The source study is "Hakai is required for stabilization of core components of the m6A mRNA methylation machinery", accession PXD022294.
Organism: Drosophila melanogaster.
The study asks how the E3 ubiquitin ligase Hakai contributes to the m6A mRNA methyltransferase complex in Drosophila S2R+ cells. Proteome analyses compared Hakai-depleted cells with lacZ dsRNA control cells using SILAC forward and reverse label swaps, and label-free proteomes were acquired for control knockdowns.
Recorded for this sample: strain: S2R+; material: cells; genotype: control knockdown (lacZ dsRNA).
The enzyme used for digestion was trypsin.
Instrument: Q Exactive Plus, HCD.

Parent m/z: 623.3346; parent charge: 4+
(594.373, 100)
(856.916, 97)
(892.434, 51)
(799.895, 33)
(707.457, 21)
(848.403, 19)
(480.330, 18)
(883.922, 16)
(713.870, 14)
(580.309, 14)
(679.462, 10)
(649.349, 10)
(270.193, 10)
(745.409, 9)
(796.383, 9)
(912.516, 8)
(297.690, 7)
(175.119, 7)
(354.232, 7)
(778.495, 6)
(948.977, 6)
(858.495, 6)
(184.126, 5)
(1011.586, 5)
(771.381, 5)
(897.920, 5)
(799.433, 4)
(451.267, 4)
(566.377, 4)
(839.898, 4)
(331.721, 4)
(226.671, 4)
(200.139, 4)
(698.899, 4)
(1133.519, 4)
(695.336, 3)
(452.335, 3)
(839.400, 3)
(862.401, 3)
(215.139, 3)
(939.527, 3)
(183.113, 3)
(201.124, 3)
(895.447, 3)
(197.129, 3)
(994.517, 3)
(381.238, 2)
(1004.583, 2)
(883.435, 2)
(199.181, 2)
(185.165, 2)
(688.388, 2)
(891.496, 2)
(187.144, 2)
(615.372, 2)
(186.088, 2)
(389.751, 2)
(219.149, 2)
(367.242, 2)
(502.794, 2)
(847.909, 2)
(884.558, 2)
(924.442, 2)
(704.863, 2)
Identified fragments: 175.12 is y1; 451.27 is y3; 580.31 is y4; 695.34 is y5; 796.38 is y6; 895.45 is y7; 994.52 is y8; 649.35 is y10^2+; 713.87 is y11^2+; 771.38 is y12^2+; 799.90 is y13^2+; 856.92 is y14^2+; 892.43 is y15^2+; 948.98 is y16^2+; 270.19 is b2; 367.24 is b3; 184.13 is b3^2+; 480.33 is b4; 594.37 is b5; 297.69 is b5^2+; 707.46 is b6; 354.23 is b6^2+; 778.50 is b7; 389.75 is b7^2+; 704.86 is y11-H2O^2+; 847.91 is y14-H2O^2+; 848.40 is y14-NH3^2+; 883.44 is y15-H2O^2+; 883.92 is y15-NH3^2+; 381.24 is b7-NH3^2+; 452.34 is a4; 566.38 is a5; 679.46 is a6; 183.11 is internal-VT-H2O; 186.09 is internal-AN; 201.12 is internal-VT
Assignment: RLPLNIANGDEFRVVTDEYLR
Estimated confidence: 99%
Mods: none
Calculated mass: 2489.3027 Da
Mass error: +2.7 ppm
Intensity explained: 84%
From protein: N(Alpha)-acetyltransferase 15/16, isoform A (Naa15-16, Q9VWI2)
Residues the ladder does not order: R1-L2, F12-R13, Y19-L20